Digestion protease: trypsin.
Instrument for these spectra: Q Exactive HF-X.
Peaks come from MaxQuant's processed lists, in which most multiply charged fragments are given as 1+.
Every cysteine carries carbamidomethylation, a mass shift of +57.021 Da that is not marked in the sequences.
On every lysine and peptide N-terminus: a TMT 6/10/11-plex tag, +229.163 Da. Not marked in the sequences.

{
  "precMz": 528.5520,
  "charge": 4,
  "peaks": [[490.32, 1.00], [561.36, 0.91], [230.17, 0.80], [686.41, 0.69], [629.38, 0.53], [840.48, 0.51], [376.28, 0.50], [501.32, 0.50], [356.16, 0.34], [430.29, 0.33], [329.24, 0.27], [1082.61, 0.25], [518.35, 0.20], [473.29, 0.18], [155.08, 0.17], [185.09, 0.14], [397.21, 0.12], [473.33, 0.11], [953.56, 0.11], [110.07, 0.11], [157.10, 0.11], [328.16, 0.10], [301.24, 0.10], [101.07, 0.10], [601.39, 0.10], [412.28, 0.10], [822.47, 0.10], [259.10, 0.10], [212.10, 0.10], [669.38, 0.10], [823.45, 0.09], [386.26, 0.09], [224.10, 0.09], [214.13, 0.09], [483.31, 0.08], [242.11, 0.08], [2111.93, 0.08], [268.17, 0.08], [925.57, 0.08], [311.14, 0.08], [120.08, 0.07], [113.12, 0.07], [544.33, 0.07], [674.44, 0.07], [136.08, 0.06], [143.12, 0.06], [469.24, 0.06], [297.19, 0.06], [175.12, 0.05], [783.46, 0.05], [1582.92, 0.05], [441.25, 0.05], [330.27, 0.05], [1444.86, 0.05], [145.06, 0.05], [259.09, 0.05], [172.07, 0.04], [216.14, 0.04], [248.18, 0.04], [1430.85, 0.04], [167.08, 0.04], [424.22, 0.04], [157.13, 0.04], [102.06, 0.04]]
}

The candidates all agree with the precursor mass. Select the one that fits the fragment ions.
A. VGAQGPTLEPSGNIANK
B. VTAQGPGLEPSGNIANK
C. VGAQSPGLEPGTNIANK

Answer: B, VTAQGPGLEPSGNIANK.

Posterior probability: 0.99
Annotated peaks: {"101.07": "imm Q", "102.06": "imm E", "145.06": "int. SG", "155.08": "int. GP", "157.10": "int. PS-CO", "167.08": "int. PS-H2O", "172.07": "int. GN", "185.09": "int. PS", "212.10": "int. GPG", "224.10": "int. PSG-H2O", "230.17": "cleaved tag", "242.11": "int. PSG", "259.10": "int. SGN", "268.17": "int. PGL", "301.24": "a1", "329.24": "b1", "356.16": "int. PSGN", "376.28": "y1", "397.21": "int. PGLE", "412.28": "b2-H2O", "430.29": "b2", "469.24": "int. PSGNI", "473.29": "y2-NH3", "473.33": "a3", "483.31": "b3-H2O", "490.32": "y2", "501.32": "b3", "544.33": "y3-NH3", "561.36": "y3", "601.39": "a4", "629.38": "b4", "669.38": "b5-NH3", "674.44": "y4", "686.41": "b5", "783.46": "b6", "822.47": "b7-H2O", "823.45": "b7-NH3", "840.48": "b7", "925.57": "a8", "953.56": "b8", "1082.61": "b9"}